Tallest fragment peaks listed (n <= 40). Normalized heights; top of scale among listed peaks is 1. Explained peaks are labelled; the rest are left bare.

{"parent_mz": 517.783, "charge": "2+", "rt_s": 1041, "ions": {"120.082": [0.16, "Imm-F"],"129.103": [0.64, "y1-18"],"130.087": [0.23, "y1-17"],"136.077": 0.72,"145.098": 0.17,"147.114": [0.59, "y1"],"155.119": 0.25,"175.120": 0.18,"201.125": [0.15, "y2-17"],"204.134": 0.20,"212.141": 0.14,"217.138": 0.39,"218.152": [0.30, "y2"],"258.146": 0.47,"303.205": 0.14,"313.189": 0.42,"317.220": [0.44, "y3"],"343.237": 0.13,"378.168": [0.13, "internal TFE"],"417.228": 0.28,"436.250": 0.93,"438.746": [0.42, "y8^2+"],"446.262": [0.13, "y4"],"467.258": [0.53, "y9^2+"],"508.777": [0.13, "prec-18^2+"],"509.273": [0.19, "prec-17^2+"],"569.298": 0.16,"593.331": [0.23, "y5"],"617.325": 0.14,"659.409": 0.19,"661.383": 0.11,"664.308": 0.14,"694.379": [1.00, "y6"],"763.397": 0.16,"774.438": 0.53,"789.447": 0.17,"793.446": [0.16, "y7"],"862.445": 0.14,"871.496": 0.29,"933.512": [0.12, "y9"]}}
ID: TGT(-h2o)VTFEVAK (0.75) or T(-h2o)GTVTFEVAK (0.15)
Positional isomers that this scan does not fully resolve.

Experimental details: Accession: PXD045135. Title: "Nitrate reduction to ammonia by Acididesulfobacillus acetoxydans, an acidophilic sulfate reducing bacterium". The origin of the sample is Acididesulfobacillus acetoxydans. Sample details: strain: DSM 29876; material: cells; medium: anoxic basal medium with glycerol and yeast extract; time: mid-exponential phase; treatment: nitrate as electron acceptor (20 mM nitrate). enzyme=trypsin. Instrument: Orbitrap Exploris 480 (fragmentation by HCD).